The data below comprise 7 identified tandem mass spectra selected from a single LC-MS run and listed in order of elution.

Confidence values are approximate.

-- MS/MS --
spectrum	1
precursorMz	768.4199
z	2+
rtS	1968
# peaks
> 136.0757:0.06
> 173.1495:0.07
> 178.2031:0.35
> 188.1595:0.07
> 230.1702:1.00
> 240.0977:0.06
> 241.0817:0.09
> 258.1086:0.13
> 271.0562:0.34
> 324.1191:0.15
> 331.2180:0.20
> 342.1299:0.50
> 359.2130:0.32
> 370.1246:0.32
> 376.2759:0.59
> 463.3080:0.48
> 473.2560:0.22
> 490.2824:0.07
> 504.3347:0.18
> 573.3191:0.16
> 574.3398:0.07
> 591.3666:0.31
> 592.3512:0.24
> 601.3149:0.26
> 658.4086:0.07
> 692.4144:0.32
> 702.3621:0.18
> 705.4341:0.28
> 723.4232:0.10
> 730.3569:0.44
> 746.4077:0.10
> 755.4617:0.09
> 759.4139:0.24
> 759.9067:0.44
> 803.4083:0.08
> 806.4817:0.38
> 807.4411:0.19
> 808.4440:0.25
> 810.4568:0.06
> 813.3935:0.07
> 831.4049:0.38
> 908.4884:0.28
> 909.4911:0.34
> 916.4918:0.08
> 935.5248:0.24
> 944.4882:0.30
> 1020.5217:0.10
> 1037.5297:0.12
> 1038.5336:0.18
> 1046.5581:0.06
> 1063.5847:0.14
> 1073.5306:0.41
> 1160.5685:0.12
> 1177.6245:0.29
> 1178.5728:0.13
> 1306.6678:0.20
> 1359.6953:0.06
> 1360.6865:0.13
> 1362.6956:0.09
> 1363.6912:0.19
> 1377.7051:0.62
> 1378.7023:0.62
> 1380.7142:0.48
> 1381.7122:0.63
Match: (tmt)-ENQETLESK(tmt)
P(correct): 99%
Bonds covered: 8 of 8 | Observed mass: 1534.825 Da
Marked peaks:
y1: 376.2759
y2: 463.3080
y3: 592.3512
y4: 705.4341
y5: 806.4817
y6: 935.5248
y7: 1063.5847
y8: 1177.6245
b1: 359.2130
b2: 473.2560
b3: 601.3149
b4: 730.3569
b5: 831.4049
b6: 944.4882
b7: 1073.5306
b8: 1160.5685
y3-H2O: 574.3398
y7-NH3: 1046.5581
b5-H2O: 813.3935
a1: 331.2180
a3: 573.3191
a4: 702.3621
a5: 803.4083
a6: 916.4918
precursor-H2O^2: 759.4139
precursor-NH3^2: 759.9067
internal QE-H2O: 240.0977
internal QE: 258.1086
tag ion: 230.1702

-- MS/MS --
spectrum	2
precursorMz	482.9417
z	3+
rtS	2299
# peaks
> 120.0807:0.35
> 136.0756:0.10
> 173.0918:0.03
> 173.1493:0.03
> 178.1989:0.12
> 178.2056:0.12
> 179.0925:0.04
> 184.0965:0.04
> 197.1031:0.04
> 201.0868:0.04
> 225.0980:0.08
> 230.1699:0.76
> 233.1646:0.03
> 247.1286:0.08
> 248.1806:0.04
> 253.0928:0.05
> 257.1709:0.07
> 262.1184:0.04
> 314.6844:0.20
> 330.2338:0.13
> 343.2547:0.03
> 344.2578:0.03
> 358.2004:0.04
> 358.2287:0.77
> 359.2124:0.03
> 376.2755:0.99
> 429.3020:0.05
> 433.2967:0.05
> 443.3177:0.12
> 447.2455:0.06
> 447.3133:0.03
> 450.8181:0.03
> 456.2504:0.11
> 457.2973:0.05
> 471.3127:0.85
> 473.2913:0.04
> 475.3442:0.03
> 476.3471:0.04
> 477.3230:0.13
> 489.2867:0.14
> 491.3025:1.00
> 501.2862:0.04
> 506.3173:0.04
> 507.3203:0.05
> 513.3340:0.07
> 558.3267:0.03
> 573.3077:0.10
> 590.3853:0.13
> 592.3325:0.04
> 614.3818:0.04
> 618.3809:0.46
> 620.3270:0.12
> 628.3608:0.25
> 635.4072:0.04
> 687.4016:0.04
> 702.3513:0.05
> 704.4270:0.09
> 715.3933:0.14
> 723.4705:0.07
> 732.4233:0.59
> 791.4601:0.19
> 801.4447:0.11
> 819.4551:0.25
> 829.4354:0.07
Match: (tmt)-QLFNSHDK(tmt)
P(correct): 99%
Bonds covered: 7 of 7 | Observed mass: 1445.803 Da
Marked peaks:
y1: 376.2755
y2: 491.3025
y3: 628.3608
y3^2: 314.6844
y4: 715.3933
y4^2: 358.2004
y5: 829.4354
b1: 358.2287
b2: 471.3127
b3: 618.3809
b4: 732.4233
b5: 819.4551
y2-H2O: 473.2913
b5-H2O: 801.4447
a1: 330.2338
a2: 443.3177
a3: 590.3853
a4: 704.4270
a5: 791.4601
internal SH-CO: 197.1031
internal SH: 225.0980
internal HD: 253.0928
internal FN: 262.1184
F immonium: 120.0807
tag ion: 230.1699

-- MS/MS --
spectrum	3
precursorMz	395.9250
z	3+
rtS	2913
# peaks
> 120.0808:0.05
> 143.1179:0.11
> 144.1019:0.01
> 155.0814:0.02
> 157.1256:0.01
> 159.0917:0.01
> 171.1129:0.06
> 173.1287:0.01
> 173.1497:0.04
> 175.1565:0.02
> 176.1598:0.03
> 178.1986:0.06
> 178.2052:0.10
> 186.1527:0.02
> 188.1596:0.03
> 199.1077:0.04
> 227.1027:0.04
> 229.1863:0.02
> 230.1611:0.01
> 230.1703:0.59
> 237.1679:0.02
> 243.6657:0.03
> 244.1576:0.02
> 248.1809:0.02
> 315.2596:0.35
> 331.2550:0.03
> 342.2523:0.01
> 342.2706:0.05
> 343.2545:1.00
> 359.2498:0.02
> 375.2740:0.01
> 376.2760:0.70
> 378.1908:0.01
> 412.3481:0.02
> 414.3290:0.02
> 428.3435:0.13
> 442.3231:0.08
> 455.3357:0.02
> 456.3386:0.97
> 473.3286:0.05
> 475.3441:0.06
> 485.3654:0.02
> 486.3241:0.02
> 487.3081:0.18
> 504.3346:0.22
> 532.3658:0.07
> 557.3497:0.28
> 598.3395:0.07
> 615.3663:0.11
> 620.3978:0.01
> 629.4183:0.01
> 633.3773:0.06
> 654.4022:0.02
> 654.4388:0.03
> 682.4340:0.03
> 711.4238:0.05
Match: (tmt)-LVDPGVK(tmt)
P(correct): 98%
Bonds covered: 6 of 6 | Observed mass: 1184.753 Da
Marked peaks:
y1: 376.2760
y2: 475.3441
y3: 532.3658
y4: 629.4183
b1: 343.2545
b2: 442.3231
b3: 557.3497
b4: 654.4022
b5: 711.4238
y1-NH3: 359.2498
a1: 315.2596
a2: 414.3290
internal PG: 155.0814
tag ion: 230.1703

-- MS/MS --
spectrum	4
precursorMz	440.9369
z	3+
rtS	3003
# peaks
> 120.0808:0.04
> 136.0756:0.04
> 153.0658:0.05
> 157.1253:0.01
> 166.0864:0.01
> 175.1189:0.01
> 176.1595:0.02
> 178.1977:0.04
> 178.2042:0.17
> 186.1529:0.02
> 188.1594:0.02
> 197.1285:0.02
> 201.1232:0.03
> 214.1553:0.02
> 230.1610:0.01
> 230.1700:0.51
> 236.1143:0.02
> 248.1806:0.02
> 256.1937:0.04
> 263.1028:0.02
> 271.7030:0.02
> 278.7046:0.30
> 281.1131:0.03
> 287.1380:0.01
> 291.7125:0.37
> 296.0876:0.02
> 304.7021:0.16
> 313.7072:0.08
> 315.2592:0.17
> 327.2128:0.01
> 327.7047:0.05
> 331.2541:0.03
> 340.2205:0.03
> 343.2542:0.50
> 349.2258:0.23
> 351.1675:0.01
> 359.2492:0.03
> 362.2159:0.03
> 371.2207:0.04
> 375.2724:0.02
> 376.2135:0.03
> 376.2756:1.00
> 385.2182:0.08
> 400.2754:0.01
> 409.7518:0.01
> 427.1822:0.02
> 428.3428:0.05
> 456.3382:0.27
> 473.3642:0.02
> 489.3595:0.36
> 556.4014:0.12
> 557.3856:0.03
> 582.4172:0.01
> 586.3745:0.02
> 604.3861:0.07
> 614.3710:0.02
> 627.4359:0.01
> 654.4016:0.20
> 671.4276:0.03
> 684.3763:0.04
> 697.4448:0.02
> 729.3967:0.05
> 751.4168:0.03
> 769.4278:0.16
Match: (tmt)-LLTDC(cam)LK(tmt)
P(correct): 90%
Bonds covered: 5 of 6 | Observed mass: 1319.789 Da
Marked peaks:
y1: 376.2756
y2: 489.3595
b1: 343.2542
b2: 456.3382
b3: 557.3856
y1-NH3: 359.2492
b4-H2O: 654.4016
a1: 315.2592
a2: 428.3428
tag ion: 230.1700

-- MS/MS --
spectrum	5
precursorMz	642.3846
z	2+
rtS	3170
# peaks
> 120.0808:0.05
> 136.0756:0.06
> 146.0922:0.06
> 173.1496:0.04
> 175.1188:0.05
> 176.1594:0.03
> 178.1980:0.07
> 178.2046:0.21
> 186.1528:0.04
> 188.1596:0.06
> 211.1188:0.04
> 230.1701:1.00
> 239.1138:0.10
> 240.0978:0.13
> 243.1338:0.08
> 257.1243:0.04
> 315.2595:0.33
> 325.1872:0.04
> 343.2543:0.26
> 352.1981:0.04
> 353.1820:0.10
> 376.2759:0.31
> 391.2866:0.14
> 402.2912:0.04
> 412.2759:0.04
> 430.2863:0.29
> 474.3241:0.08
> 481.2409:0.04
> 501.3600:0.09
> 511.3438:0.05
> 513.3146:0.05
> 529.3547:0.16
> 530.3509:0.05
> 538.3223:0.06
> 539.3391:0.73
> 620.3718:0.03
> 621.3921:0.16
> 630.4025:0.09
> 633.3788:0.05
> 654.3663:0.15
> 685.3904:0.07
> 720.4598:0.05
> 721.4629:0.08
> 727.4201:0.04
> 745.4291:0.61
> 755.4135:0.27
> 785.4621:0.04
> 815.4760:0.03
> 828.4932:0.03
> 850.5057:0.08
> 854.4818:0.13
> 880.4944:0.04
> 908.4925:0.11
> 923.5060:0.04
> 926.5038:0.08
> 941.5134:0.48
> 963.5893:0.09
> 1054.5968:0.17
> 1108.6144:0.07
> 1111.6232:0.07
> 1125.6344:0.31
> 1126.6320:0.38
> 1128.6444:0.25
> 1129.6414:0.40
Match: (tmt)-ISVTDYK(tmt)
P(correct): 99%
Bonds covered: 6 of 6 | Observed mass: 1282.755 Da
Marked peaks:
y1: 376.2759
y2: 539.3391
y3: 654.3663
y4: 755.4135
y5: 854.4818
y6: 941.5134
b1: 343.2543
b2: 430.2863
b3: 529.3547
b4: 630.4025
b5: 745.4291
b6: 908.4925
y6-H2O: 923.5060
b2-H2O: 412.2759
b3-H2O: 511.3438
b5-H2O: 727.4201
a1: 315.2595
a2: 402.2912
a3: 501.3600
a6: 880.4944
precursor-H2O^2: 633.3788
Y immonium: 136.0756
tag ion: 230.1701

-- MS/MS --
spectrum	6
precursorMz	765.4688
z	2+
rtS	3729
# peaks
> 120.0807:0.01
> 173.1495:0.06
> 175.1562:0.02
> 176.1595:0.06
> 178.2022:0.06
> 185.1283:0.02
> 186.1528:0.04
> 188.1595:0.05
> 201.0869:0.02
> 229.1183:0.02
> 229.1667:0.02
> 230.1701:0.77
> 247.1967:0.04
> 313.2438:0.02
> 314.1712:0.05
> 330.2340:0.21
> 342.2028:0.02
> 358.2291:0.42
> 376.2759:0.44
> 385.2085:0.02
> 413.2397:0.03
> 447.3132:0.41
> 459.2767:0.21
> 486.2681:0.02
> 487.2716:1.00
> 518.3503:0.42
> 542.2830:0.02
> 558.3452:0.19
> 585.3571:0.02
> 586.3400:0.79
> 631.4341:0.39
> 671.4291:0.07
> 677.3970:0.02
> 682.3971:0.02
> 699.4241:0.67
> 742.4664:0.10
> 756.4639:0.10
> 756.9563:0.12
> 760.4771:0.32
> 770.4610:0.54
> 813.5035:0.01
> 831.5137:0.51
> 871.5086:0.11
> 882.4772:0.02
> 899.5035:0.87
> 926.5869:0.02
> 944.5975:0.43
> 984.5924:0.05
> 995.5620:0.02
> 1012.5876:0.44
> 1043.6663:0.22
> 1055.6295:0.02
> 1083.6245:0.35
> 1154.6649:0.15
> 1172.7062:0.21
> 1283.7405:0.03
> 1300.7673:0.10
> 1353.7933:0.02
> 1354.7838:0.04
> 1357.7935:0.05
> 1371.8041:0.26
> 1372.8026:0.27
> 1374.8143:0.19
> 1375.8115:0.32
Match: (tmt)-QEVLAELAAK(tmt)
P(correct): 99%
Bonds covered: 9 of 9 | Observed mass: 1528.923 Da
Marked peaks:
y1: 376.2759
y2: 447.3132
y3: 518.3503
y4: 631.4341
y5: 760.4771
y6: 831.5137
y7: 944.5975
y8: 1043.6663
y9: 1172.7062
b1: 358.2291
b2: 487.2716
b3: 586.3400
b4: 699.4241
b5: 770.4610
b6: 899.5035
b7: 1012.5876
b8: 1083.6245
b9: 1154.6649
y5-H2O: 742.4664
y6-H2O: 813.5035
y7-H2O: 926.5869
b4-NH3: 682.3971
b6-NH3: 882.4772
b7-NH3: 995.5620
a1: 330.2340
a2: 459.2767
a3: 558.3452
a4: 671.4291
a6: 871.5086
a7: 984.5924
a8: 1055.6295
precursor-H2O^2: 756.4639
precursor-NH3^2: 756.9563
internal LA: 185.1283
internal AE: 201.0869
internal EV: 229.1183
internal LAE: 314.1712
internal EVL: 342.2028
internal AELA: 385.2085
internal EVLA: 413.2397
tag ion: 230.1701

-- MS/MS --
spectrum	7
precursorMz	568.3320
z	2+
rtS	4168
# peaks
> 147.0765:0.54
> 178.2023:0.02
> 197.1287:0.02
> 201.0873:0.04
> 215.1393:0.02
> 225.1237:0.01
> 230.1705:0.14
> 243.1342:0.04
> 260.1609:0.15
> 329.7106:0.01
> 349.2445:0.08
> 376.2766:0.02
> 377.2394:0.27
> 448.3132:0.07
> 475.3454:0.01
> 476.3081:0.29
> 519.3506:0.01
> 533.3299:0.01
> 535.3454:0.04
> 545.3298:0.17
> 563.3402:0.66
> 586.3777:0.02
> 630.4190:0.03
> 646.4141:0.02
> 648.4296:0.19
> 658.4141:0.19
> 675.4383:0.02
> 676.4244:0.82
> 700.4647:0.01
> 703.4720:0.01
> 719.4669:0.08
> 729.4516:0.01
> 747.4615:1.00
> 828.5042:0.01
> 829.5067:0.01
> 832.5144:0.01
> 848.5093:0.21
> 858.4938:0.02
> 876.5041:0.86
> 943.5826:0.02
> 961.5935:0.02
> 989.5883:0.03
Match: (tmt)-FVSLAELQ
P(correct): 99%
Bonds covered: 7 of 7 | Observed mass: 1134.649 Da
Marked peaks:
y1: 147.0765
y2: 260.1609
b1: 377.2394
b2: 476.3081
b3: 563.3402
b4: 676.4244
b5: 747.4615
b6: 876.5041
b7: 989.5883
y2-NH3: 243.1342
b3-H2O: 545.3298
b4-H2O: 658.4141
b5-H2O: 729.4516
b6-H2O: 858.4938
a1: 349.2445
a2: 448.3132
a3: 535.3454
a4: 648.4296
a5: 719.4669
a6: 848.5093
a7: 961.5935
internal AE: 201.0873
tag ion: 230.1705

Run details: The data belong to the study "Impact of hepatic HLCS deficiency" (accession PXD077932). The sample under study is from Mus musculus. Recorded for this sample: run type: fraction series; material: liver; genotype: Hlcs floxed; time: 24 h fasted; tmt mix: eGFP-injected control and iCre-injected Hlcs liver knockout; fraction: 8. Cleavage enzyme: trypsin. Instrument: Orbitrap Fusion Lumos (fragmentation by HCD).